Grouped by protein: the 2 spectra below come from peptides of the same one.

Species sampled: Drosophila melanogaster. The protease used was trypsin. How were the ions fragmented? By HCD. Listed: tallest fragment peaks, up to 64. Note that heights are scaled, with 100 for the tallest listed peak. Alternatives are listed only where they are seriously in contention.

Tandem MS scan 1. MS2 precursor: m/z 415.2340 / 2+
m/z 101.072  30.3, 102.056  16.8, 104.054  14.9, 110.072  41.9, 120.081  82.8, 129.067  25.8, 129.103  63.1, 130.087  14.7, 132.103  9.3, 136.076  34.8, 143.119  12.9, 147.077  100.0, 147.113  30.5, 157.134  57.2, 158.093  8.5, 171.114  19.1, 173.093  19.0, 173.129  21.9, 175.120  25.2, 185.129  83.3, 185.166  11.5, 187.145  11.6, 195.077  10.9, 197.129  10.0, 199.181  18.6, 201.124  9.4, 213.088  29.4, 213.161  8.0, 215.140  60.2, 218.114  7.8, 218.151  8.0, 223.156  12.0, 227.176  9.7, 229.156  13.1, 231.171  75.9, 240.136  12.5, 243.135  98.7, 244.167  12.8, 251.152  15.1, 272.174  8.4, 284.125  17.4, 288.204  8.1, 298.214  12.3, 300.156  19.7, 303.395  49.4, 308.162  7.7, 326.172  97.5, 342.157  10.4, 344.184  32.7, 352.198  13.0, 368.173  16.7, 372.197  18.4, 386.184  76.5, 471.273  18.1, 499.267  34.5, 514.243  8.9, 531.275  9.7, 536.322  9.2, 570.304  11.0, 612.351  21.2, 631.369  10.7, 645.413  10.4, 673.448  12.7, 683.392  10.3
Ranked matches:
* FTHILAGA, 0.90
Peak identities: 147.077 y2, 218.114 y3, 386.184 b3, 499.267 b4, 612.351 b5, 683.392 b6, 129.067 y2-18, 368.173 b3-18, 471.273 a4, 298.214 ILA internal, 352.198 THI internal, 110.072 Imm-H, 120.081 Imm-F

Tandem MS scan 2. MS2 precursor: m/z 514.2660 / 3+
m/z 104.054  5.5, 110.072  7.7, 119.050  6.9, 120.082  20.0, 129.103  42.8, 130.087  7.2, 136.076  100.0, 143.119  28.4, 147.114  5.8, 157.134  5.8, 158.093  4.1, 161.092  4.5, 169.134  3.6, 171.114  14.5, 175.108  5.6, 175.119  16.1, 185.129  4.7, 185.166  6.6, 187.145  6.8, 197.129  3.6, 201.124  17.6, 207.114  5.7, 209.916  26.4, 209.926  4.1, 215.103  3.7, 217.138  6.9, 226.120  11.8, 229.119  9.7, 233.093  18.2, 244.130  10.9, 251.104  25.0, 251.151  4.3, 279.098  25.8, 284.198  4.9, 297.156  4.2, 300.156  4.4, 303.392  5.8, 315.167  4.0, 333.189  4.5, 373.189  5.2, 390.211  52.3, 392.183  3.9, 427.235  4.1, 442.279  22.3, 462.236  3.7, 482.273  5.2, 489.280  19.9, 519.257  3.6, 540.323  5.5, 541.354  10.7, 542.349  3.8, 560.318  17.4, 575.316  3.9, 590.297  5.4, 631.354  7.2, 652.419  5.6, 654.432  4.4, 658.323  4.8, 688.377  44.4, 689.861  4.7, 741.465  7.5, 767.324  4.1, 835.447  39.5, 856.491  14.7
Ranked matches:
* YDLADKFGAAVGASR, 0.99
Peak identities: 175.119 y1, 333.189 y3, 390.211 y4, 489.280 y5, 560.318 y6, 631.354 y7, 688.377 y8, 835.447 y9, 482.273 y10^2, 279.098 b2, 392.183 b3, 158.093 y1-17, 373.189 y4-17, 251.104 a2, 143.119 AV-28 internal, 157.134 LA-28 internal, 171.114 AV internal, 185.129 LA internal, 201.124 DL-28 internal, 229.119 DL internal, 244.130 DK internal, 300.156 DLA internal, 315.167 ADK internal, 462.236 ADKF internal, 120.082 Imm-F, 136.076 Imm-Y

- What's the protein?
  LD07532p (wal, Q7KLW5).

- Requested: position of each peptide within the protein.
  FTHILAGA (114-121), YDLADKFGAAVGASR (245-259).

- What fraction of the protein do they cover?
  They cover 23 of 340 residues (7%).